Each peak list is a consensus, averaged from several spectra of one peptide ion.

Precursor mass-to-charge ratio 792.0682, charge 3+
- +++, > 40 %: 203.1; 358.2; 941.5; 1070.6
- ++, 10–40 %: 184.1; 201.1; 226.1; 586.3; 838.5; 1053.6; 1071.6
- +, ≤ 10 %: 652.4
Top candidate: FMPFLIDVNNLEGNFIYATR
Confidence: 60%
Peak annotations:
y(8)	941.5
y(9)	1070.6
y(9)-NH3	1053.6
b(3)-H2O	358.2
y(9) isotope	1071.6

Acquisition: Sample origin: Zea mays. Acquired with HCD fragmentation. Fragment m/z values are accurate only to about 0.5.